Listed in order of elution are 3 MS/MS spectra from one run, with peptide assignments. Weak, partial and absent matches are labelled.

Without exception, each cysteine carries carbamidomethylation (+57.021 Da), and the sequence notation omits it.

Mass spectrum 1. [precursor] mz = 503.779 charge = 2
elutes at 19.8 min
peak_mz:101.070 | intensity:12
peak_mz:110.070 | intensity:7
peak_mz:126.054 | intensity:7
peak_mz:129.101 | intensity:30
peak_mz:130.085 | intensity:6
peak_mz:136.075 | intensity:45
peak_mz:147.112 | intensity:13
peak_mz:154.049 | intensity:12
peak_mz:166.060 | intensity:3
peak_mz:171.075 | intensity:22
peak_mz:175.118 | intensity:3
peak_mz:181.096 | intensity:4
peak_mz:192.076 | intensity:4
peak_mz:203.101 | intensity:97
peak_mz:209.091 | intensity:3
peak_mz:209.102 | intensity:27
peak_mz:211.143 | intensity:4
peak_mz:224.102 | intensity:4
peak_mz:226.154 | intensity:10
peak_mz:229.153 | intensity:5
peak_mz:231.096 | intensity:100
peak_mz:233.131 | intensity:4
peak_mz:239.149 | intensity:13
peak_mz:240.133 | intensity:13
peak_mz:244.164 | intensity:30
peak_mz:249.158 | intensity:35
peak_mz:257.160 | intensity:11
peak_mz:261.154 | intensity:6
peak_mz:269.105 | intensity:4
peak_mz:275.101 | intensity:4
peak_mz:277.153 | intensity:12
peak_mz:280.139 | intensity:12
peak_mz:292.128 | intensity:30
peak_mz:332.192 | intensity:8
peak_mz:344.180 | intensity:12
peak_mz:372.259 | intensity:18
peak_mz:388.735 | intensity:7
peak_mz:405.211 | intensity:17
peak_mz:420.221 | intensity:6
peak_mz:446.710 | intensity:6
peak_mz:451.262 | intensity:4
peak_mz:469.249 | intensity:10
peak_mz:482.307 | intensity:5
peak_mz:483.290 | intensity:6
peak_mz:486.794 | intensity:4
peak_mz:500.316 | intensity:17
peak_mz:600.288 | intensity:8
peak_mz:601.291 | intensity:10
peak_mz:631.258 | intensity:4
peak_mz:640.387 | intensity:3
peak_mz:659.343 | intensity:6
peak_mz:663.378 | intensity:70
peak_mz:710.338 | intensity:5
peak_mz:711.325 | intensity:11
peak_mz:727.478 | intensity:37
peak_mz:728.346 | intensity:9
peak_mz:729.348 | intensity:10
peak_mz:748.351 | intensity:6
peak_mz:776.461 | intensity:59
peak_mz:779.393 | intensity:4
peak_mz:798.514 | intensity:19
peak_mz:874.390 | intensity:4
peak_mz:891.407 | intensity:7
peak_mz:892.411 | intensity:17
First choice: SE(me)IYQKPK (highly likely, 90%)
Modified residues: methylation on E2
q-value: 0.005
From protein: prolyl oligopeptidase (Fjoh_1313, A5FKD2)
Protein positions: 416-423
Stretches of unproven order: S1-E2
Annotation:
peak_mz:101.070 | intensity:12 | ann:Q immonium
peak_mz:110.070 | intensity:7 | ann:unassigned
peak_mz:126.054 | intensity:7 | ann:unassigned
peak_mz:129.101 | intensity:30 | ann:y1-H2O
peak_mz:130.085 | intensity:6 | ann:y1-NH3
peak_mz:136.075 | intensity:45 | ann:Y immonium
peak_mz:147.112 | intensity:13 | ann:y1
peak_mz:154.049 | intensity:12 | ann:unassigned
peak_mz:166.060 | intensity:3 | ann:unassigned
peak_mz:171.075 | intensity:22 | ann:unassigned
peak_mz:175.118 | intensity:3 | ann:unassigned
peak_mz:181.096 | intensity:4 | ann:unassigned
peak_mz:192.076 | intensity:4 | ann:unassigned
peak_mz:203.101 | intensity:97 | ann:a2
peak_mz:209.091 | intensity:3 | ann:unassigned
peak_mz:209.102 | intensity:27 | ann:unassigned
peak_mz:211.143 | intensity:4 | ann:unassigned
peak_mz:224.102 | intensity:4 | ann:unassigned
peak_mz:226.154 | intensity:10 | ann:y2-H2O
peak_mz:229.153 | intensity:5 | ann:unassigned
peak_mz:231.096 | intensity:100 | ann:b2
peak_mz:233.131 | intensity:4 | ann:unassigned
peak_mz:239.149 | intensity:13 | ann:unassigned
peak_mz:240.133 | intensity:13 | ann:unassigned
peak_mz:244.164 | intensity:30 | ann:y2
peak_mz:249.158 | intensity:35 | ann:internal IY-CO
peak_mz:257.160 | intensity:11 | ann:internal QK
peak_mz:261.154 | intensity:6 | ann:unassigned
peak_mz:269.105 | intensity:4 | ann:unassigned
peak_mz:275.101 | intensity:4 | ann:unassigned
peak_mz:277.153 | intensity:12 | ann:internal IY
peak_mz:280.139 | intensity:12 | ann:unassigned
peak_mz:292.128 | intensity:30 | ann:internal YQ
peak_mz:332.192 | intensity:8 | ann:y5^2
peak_mz:344.180 | intensity:12 | ann:b3
peak_mz:372.259 | intensity:18 | ann:y3
peak_mz:388.735 | intensity:7 | ann:y6^2
peak_mz:405.211 | intensity:17 | ann:internal IYQ
peak_mz:420.221 | intensity:6 | ann:internal YQK
peak_mz:446.710 | intensity:6 | ann:unassigned
peak_mz:451.262 | intensity:4 | ann:y7-H2O^2
peak_mz:469.249 | intensity:10 | ann:unassigned
peak_mz:482.307 | intensity:5 | ann:y4-H2O
peak_mz:483.290 | intensity:6 | ann:y4-NH3
peak_mz:486.794 | intensity:4 | ann:unassigned
peak_mz:500.316 | intensity:17 | ann:y4
peak_mz:600.288 | intensity:8 | ann:unassigned
peak_mz:601.291 | intensity:10 | ann:unassigned
peak_mz:631.258 | intensity:4 | ann:unassigned
peak_mz:640.387 | intensity:3 | ann:unassigned
peak_mz:659.343 | intensity:6 | ann:unassigned
peak_mz:663.378 | intensity:70 | ann:y5
peak_mz:710.338 | intensity:5 | ann:unassigned
peak_mz:711.325 | intensity:11 | ann:unassigned
peak_mz:727.478 | intensity:37 | ann:unassigned
peak_mz:728.346 | intensity:9 | ann:unassigned
peak_mz:729.348 | intensity:10 | ann:unassigned
peak_mz:748.351 | intensity:6 | ann:unassigned
peak_mz:776.461 | intensity:59 | ann:y6
peak_mz:779.393 | intensity:4 | ann:unassigned
peak_mz:798.514 | intensity:19 | ann:unassigned
peak_mz:874.390 | intensity:4 | ann:unassigned
peak_mz:891.407 | intensity:7 | ann:unassigned
peak_mz:892.411 | intensity:17 | ann:unassigned

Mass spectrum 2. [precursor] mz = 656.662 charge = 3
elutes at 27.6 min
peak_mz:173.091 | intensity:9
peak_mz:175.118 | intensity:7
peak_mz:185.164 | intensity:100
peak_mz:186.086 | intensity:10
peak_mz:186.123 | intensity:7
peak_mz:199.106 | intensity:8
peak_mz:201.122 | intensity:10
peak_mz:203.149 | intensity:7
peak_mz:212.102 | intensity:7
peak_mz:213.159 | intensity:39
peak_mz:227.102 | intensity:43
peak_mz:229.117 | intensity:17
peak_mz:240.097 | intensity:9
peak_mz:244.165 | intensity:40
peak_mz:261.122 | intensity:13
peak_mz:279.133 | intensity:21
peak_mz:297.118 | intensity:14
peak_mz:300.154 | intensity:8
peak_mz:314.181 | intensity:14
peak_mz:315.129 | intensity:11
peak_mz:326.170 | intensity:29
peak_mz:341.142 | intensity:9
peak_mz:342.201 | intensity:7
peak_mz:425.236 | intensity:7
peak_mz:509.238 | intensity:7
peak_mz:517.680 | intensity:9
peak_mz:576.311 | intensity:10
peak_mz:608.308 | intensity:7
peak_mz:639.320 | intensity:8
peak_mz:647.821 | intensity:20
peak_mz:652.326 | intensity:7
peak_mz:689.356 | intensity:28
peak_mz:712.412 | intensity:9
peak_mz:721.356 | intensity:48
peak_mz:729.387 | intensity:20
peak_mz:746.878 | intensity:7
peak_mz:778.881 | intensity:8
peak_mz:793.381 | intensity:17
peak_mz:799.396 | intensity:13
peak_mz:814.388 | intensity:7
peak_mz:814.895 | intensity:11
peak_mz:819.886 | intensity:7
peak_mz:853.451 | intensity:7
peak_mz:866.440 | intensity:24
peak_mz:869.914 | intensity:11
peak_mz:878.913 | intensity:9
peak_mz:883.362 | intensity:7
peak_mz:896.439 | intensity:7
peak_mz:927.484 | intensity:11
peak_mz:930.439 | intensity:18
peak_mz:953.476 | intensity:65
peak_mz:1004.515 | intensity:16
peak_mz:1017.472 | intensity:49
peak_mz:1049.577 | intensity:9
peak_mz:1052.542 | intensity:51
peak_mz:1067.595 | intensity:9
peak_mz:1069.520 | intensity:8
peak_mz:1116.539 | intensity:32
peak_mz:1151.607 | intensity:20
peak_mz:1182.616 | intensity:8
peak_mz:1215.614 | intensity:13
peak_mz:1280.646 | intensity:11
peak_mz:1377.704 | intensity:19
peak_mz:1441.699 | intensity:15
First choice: IVEANPEVVSHNM(ox)ETVR(me2) (highly likely, 90%)
Modified residues: oxidation on M13 and dimethylation on R17
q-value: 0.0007
From protein: Lipoyl synthase (lipA, A5FNF9)
Protein positions: 156-172
Stretches of unproven order: I1-V2, A4-N5, P6-E7, N12-V16
Annotation:
peak_mz:173.091 | intensity:9 | ann:unassigned
peak_mz:175.118 | intensity:7 | ann:unassigned
peak_mz:185.164 | intensity:100 | ann:a2
peak_mz:186.086 | intensity:10 | ann:unassigned
peak_mz:186.123 | intensity:7 | ann:y1-NH3
peak_mz:199.106 | intensity:8 | ann:unassigned
peak_mz:201.122 | intensity:10 | ann:unassigned
peak_mz:203.149 | intensity:7 | ann:y1
peak_mz:212.102 | intensity:7 | ann:unassigned
peak_mz:213.159 | intensity:39 | ann:b2
peak_mz:227.102 | intensity:43 | ann:unassigned
peak_mz:229.117 | intensity:17 | ann:unassigned
peak_mz:240.097 | intensity:9 | ann:unassigned
peak_mz:244.165 | intensity:40 | ann:unassigned
peak_mz:261.122 | intensity:13 | ann:unassigned
peak_mz:279.133 | intensity:21 | ann:unassigned
peak_mz:297.118 | intensity:14 | ann:internal EAN-H2O
peak_mz:300.154 | intensity:8 | ann:internal VEA
peak_mz:314.181 | intensity:14 | ann:unassigned
peak_mz:315.129 | intensity:11 | ann:internal EAN
peak_mz:326.170 | intensity:29 | ann:internal PEV
peak_mz:341.142 | intensity:9 | ann:internal NPE
peak_mz:342.201 | intensity:7 | ann:b3
peak_mz:425.236 | intensity:7 | ann:internal PEVV
peak_mz:509.238 | intensity:7 | ann:y8^2
peak_mz:517.680 | intensity:9 | ann:unassigned
peak_mz:576.311 | intensity:10 | ann:y10-CH4SO^2
peak_mz:608.308 | intensity:7 | ann:y10^2
peak_mz:639.320 | intensity:8 | ann:unassigned
peak_mz:647.821 | intensity:20 | ann:unassigned
peak_mz:652.326 | intensity:7 | ann:unassigned
peak_mz:689.356 | intensity:28 | ann:y12-CH4SO^2
peak_mz:712.412 | intensity:9 | ann:unassigned
peak_mz:721.356 | intensity:48 | ann:y12^2
peak_mz:729.387 | intensity:20 | ann:y6-CH4SO
peak_mz:746.878 | intensity:7 | ann:unassigned
peak_mz:778.881 | intensity:8 | ann:unassigned
peak_mz:793.381 | intensity:17 | ann:y6
peak_mz:799.396 | intensity:13 | ann:unassigned
peak_mz:814.388 | intensity:7 | ann:unassigned
peak_mz:814.895 | intensity:11 | ann:unassigned
peak_mz:819.886 | intensity:7 | ann:unassigned
peak_mz:853.451 | intensity:7 | ann:unassigned
peak_mz:866.440 | intensity:24 | ann:y7-CH4SO
peak_mz:869.914 | intensity:11 | ann:unassigned
peak_mz:878.913 | intensity:9 | ann:unassigned
peak_mz:883.362 | intensity:7 | ann:unassigned
peak_mz:896.439 | intensity:7 | ann:unassigned
peak_mz:927.484 | intensity:11 | ann:unassigned
peak_mz:930.439 | intensity:18 | ann:y7
peak_mz:953.476 | intensity:65 | ann:y8-CH4SO
peak_mz:1004.515 | intensity:16 | ann:unassigned
peak_mz:1017.472 | intensity:49 | ann:y8
peak_mz:1049.577 | intensity:9 | ann:unassigned
peak_mz:1052.542 | intensity:51 | ann:y9-CH4SO
peak_mz:1067.595 | intensity:9 | ann:unassigned
peak_mz:1069.520 | intensity:8 | ann:unassigned
peak_mz:1116.539 | intensity:32 | ann:y9
peak_mz:1151.607 | intensity:20 | ann:y10-CH4SO
peak_mz:1182.616 | intensity:8 | ann:unassigned
peak_mz:1215.614 | intensity:13 | ann:y10
peak_mz:1280.646 | intensity:11 | ann:y11-CH4SO
peak_mz:1377.704 | intensity:19 | ann:y12-CH4SO
peak_mz:1441.699 | intensity:15 | ann:y12

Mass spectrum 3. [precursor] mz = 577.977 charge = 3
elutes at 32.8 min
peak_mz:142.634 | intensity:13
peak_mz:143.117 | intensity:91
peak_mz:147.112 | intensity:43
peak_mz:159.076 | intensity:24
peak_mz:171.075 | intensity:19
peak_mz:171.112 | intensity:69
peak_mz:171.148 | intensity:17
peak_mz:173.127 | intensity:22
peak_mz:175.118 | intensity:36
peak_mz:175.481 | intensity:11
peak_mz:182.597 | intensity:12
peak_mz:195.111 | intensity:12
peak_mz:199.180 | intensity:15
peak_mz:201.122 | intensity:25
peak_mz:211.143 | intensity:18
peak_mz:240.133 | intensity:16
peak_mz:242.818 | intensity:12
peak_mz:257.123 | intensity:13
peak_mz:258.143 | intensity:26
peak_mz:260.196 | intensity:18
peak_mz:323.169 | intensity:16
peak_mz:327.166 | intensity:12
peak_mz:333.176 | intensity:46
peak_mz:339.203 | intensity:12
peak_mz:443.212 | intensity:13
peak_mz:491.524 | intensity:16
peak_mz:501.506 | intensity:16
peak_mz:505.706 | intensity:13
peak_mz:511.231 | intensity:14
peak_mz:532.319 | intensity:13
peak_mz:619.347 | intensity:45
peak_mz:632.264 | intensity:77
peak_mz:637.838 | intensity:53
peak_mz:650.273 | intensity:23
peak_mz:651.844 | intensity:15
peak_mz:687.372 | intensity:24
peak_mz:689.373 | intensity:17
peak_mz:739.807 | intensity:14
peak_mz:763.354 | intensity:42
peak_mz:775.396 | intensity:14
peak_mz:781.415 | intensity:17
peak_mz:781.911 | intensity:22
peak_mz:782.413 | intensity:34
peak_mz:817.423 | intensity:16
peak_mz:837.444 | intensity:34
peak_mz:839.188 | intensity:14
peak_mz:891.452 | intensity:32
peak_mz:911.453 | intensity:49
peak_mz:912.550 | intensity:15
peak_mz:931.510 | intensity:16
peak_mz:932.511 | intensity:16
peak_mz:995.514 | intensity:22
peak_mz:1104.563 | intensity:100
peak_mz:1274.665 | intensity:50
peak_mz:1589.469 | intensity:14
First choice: VASTVGLGGVKLW(ox)DGEK (more likely than not, 75%)
Annotation:
peak_mz:142.634 | intensity:13 | ann:unassigned
peak_mz:143.117 | intensity:91 | ann:a2
peak_mz:147.112 | intensity:43 | ann:y1
peak_mz:159.076 | intensity:24 | ann:internal AS
peak_mz:171.075 | intensity:19 | ann:unassigned
peak_mz:171.112 | intensity:69 | ann:b2
peak_mz:171.148 | intensity:17 | ann:unassigned
peak_mz:173.127 | intensity:22 | ann:internal TV-CO
peak_mz:175.118 | intensity:36 | ann:unassigned
peak_mz:175.481 | intensity:11 | ann:unassigned
peak_mz:182.597 | intensity:12 | ann:unassigned
peak_mz:195.111 | intensity:12 | ann:unassigned
peak_mz:199.180 | intensity:15 | ann:unassigned
peak_mz:201.122 | intensity:25 | ann:internal TV
peak_mz:211.143 | intensity:18 | ann:unassigned
peak_mz:240.133 | intensity:16 | ann:b3-H2O
peak_mz:242.818 | intensity:12 | ann:unassigned
peak_mz:257.123 | intensity:13 | ann:unassigned
peak_mz:258.143 | intensity:26 | ann:b3
peak_mz:260.196 | intensity:18 | ann:unassigned
peak_mz:323.169 | intensity:16 | ann:unassigned
peak_mz:327.166 | intensity:12 | ann:unassigned
peak_mz:333.176 | intensity:46 | ann:y3
peak_mz:339.203 | intensity:12 | ann:unassigned
peak_mz:443.212 | intensity:13 | ann:unassigned
peak_mz:491.524 | intensity:16 | ann:unassigned
peak_mz:501.506 | intensity:16 | ann:unassigned
peak_mz:505.706 | intensity:13 | ann:unassigned
peak_mz:511.231 | intensity:14 | ann:unassigned
peak_mz:532.319 | intensity:13 | ann:unassigned
peak_mz:619.347 | intensity:45 | ann:unassigned
peak_mz:632.264 | intensity:77 | ann:y5-H2O
peak_mz:637.838 | intensity:53 | ann:y12^2
peak_mz:650.273 | intensity:23 | ann:y5
peak_mz:651.844 | intensity:15 | ann:unassigned
peak_mz:687.372 | intensity:24 | ann:y13^2
peak_mz:689.373 | intensity:17 | ann:unassigned
peak_mz:739.807 | intensity:14 | ann:unassigned
peak_mz:763.354 | intensity:42 | ann:y6
peak_mz:775.396 | intensity:14 | ann:unassigned
peak_mz:781.415 | intensity:17 | ann:y15^2
peak_mz:781.911 | intensity:22 | ann:y15^2 isotope
peak_mz:782.413 | intensity:34 | ann:y15^2 2nd isotope
peak_mz:817.423 | intensity:16 | ann:unassigned
peak_mz:837.444 | intensity:34 | ann:unassigned
peak_mz:839.188 | intensity:14 | ann:unassigned
peak_mz:891.452 | intensity:32 | ann:y7
peak_mz:911.453 | intensity:49 | ann:unassigned
peak_mz:912.550 | intensity:15 | ann:unassigned
peak_mz:931.510 | intensity:16 | ann:unassigned
peak_mz:932.511 | intensity:16 | ann:unassigned
peak_mz:995.514 | intensity:22 | ann:unassigned
peak_mz:1104.563 | intensity:100 | ann:y10
peak_mz:1274.665 | intensity:50 | ann:y12
peak_mz:1589.469 | intensity:14 | ann:unassigned

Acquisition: Organism(s): Flavobacterium johnsoniae UW101. Recorded for this sample: strain: UW101; material: soluble fraction; extract: SDS-PAGE gel bands, trypsin digest. Digest: trypsin. Instrument used: Orbitrap Fusion Lumos.